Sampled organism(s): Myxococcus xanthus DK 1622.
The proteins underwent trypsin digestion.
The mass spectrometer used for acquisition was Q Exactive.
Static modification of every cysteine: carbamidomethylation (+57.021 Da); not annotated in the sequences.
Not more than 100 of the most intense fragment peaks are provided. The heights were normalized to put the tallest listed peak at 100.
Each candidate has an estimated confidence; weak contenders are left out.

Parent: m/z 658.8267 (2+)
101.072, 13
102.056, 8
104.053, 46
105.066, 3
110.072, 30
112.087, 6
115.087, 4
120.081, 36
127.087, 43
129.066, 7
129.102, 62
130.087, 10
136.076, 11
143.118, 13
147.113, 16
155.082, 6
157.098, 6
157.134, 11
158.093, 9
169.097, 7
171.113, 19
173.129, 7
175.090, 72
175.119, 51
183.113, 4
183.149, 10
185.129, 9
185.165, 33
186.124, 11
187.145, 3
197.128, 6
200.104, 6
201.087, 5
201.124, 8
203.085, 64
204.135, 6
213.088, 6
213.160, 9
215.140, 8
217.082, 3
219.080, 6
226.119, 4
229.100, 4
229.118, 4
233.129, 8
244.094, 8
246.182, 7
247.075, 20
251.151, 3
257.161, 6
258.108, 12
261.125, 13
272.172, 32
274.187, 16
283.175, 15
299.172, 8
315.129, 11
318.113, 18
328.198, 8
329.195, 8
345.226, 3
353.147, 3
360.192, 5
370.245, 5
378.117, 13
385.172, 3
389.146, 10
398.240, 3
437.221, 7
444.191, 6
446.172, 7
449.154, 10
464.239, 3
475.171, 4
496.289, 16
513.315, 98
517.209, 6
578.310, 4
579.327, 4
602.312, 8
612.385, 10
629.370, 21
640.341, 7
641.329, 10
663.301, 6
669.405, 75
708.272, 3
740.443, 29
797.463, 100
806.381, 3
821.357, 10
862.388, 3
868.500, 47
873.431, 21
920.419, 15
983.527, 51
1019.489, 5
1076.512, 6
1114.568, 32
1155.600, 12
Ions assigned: y1 = 175.119, y3 = 345.226, y5 = 513.315, y6 = 612.385, y7 = 669.405, y8 = 740.443, y9 = 797.463, y10 = 868.500, y11 = 983.527, y12 = 1114.568, b2 = 203.085, b4 = 449.154, y1-NH3 = 158.093, y3-NH3 = 328.198, y5-NH3 = 496.289, a2 = 175.090, internal AG-CO = 101.072, internal AG = 129.066, internal GV-CO = 129.102, internal GL-CO = 143.118, internal GV = 157.098, internal PA = 169.097, internal GL = 171.113, internal VP = 197.128, internal AGA = 200.104, internal MD-CO = 219.080, internal PAG = 226.119, internal DAG = 244.094, internal MD = 247.075, internal DAGA = 315.129, internal MDA = 318.113, internal MMD = 378.117, imm. M = 104.053, imm. R-NH3 = 112.087
Shortlist:
* AMMDAGAGVPAGLR (99%)
Mass error: +0.9 ppm
Matched intensity: 60%
Backbone bonds with an ion: 10 of 13
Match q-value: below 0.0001
Order taken from the database: A1-M2, P10-A11, G12-L13